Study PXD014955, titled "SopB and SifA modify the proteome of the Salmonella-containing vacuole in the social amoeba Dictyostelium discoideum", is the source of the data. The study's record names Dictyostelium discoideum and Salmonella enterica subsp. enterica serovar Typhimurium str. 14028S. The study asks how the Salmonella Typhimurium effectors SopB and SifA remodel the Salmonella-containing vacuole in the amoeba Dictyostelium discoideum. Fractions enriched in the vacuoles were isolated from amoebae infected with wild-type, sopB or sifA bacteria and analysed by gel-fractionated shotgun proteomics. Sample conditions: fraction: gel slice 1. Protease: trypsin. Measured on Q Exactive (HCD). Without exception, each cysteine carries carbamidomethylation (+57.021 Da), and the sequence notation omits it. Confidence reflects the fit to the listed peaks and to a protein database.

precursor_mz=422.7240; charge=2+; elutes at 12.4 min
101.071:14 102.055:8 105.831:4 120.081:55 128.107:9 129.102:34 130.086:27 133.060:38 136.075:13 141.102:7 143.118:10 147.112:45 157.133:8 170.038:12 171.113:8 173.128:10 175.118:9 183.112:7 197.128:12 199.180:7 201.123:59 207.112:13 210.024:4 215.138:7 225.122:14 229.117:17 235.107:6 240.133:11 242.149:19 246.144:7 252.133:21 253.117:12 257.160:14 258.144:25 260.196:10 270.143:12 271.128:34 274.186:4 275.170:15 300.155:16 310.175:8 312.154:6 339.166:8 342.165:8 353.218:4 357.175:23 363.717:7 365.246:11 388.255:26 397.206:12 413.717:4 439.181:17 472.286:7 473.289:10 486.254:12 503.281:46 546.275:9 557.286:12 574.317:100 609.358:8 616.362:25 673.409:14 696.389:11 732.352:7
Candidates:
#1 [Formyl]-ELADLQK | favoured, 80%
#2 another sequence or form | outside chance, 20%
Observed mass: 843.433 Da
Marked peaks:
* 147.112 = y1
* 275.170 = y2
* 388.255 = y3
* 503.281 = y4
* 574.317 = y5
* 271.128 = b2
* 342.165 = b3
* 129.102 = y1-H2O
* 130.086 = y1-NH3
* 257.160 = y2-H2O
* 258.144 = y2-NH3
* 486.254 = y4-NH3
* 557.286 = y5-NH3
* 253.117 = b2-H2O
* 439.181 = b4-H2O
* 413.717 = precursor-H2O²⁺
* 300.155 = internal LAD
* 357.175 = internal DLQ
* 101.071 = Q immonium
* 102.055 = E immonium